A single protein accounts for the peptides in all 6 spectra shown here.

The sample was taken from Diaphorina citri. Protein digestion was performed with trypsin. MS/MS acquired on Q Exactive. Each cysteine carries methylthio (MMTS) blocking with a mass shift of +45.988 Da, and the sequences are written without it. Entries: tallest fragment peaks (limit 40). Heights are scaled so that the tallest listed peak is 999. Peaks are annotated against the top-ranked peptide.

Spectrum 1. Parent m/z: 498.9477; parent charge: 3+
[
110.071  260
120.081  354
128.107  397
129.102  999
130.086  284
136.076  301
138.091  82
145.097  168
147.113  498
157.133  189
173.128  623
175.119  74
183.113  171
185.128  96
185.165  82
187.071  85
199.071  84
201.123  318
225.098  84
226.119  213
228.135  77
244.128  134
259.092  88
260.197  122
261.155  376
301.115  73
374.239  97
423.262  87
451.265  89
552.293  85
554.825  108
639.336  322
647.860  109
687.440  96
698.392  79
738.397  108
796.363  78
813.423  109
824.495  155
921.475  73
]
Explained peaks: y1 (147.113); y2 (261.155); y3 (374.239); y6 (687.440); y7 (824.495); y10 2+ (554.825); y12 2+ (647.860); b2 (201.123); y1-H2O (129.102); y1-NH3 (130.086); y2-NH3 (244.128); b2-H2O (183.113); b11-H2O 2+ (552.293); a2 (173.128); int(AD) (187.071); int(HS) (225.098); int(QV) (228.135); int(DGQ) (301.115); int(HSLI) (451.265); imm. H (110.071)
Proposed peptides:
* VTADGQVHSLIINK, 0.99

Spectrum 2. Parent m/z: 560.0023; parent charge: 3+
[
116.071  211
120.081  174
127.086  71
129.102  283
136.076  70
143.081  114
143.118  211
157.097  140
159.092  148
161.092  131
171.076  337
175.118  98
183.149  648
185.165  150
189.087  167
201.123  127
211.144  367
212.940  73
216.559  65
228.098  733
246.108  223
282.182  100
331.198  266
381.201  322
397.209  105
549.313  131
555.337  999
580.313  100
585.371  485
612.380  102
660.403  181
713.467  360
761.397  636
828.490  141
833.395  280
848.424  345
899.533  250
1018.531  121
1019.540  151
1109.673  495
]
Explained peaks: y1 (175.118); y5 (585.371); y6 (713.467); y7 (828.490); y8 (899.533); y10 (1109.673); y10 2+ (555.337); y12 2+ (660.403); b2 (189.087); b3 (246.108); b2-H2O (171.076); b3-H2O (228.098); a2 (161.092); int(IP-CO) (183.149); int(IS) (201.123); int(IP) (211.144); int(PLA) (282.182); int(PLAD) (397.209)
Proposed peptides:
* STGIPLPLADKPIISR, 0.99

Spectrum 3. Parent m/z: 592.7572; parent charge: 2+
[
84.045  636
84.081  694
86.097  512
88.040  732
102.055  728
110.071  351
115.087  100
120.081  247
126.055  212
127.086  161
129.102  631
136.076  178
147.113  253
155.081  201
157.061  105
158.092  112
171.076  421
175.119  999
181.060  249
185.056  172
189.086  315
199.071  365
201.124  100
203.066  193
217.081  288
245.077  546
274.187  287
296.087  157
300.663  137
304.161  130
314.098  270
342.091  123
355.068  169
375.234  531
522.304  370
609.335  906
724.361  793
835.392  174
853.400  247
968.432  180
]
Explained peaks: y1 (175.119); y2 (274.187); y3 (375.234); y4 (522.304); y5 (609.335); y6 (724.361); y7 (853.400); y8 (968.432); b2 (217.081); y1-NH3 (158.092); y7-H2O (835.392); b2-H2O (199.071); b3-H2O (314.098); a1 (102.055); a2 (189.086); int(SD-H2O) (185.056); int(TV) (201.124); int(SD) (203.066); int(DE) (245.077); imm. E-H2O (84.045); imm. D (88.040); imm. F (120.081)
Proposed peptides:
* ESDEDSFTVR, 0.99

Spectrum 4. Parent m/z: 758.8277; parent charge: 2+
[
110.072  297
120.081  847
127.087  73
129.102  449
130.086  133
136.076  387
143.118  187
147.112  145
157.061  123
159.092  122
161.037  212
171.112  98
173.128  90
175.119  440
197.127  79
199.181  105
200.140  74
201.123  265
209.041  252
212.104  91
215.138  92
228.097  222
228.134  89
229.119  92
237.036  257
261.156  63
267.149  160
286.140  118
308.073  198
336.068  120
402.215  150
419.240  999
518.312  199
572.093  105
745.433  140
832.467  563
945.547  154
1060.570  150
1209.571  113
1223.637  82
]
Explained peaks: y1 (175.119); y3 (419.240); y4 (518.312); y6 (745.433); y7 (832.467); y8 (945.547); y9 (1060.570); y10 (1209.571); b2 (237.036); b3 (308.073); b5 (572.093); y3-NH3 (402.215); a2 (209.041); int(IS-CO) (173.128); int(VP) (197.127); int(NL-CO) (200.140); int(IS) (201.123); int(NL) (228.134); int(DI) (229.119); int(ACD) (336.068); imm. F (120.081)
Proposed peptides:
* SCACDISNLVPFR, 0.99

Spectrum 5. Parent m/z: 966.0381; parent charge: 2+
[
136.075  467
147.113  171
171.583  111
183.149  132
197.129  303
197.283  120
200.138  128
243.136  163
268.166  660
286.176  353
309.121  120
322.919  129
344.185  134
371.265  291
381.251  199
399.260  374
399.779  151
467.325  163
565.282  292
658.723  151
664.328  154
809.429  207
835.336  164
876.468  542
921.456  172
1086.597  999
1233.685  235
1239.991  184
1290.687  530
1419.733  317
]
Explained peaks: y1 (147.113); y4 (565.282); y7 (876.468); y9 (1086.597); y10 (1233.685); y11 (1290.687); y12 (1419.733); b3 (286.176); b4 (399.260); b2-H2O (197.129); b3-H2O (268.166); b4-H2O (381.251); a4 (371.265); int(IE) (243.136)
Proposed peptides:
* LTALIEGFPIPTITWMK, 0.99

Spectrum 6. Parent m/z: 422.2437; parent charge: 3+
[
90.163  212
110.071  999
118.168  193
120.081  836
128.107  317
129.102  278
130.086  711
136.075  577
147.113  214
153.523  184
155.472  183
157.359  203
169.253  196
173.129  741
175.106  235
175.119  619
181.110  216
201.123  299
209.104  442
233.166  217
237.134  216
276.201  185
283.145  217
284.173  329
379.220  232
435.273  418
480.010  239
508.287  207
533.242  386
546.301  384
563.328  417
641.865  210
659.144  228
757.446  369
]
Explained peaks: y1 (175.119); y3 (435.273); y4 (563.328); y6 (757.446); y6 2+ (379.220); b2 (201.123); b5 (508.287); y4-NH3 (546.301); a2 (173.129); int(HA-CO) (181.110); int(HA) (209.104); int(VH) (237.134); imm. H (110.071); imm. F (120.081)
Proposed peptides:
* VTVHAPPQFLR, 0.99

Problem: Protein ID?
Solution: LOW QUALITY PROTEIN: obscurin-like (LOC103507575, A0A3Q0IPJ2).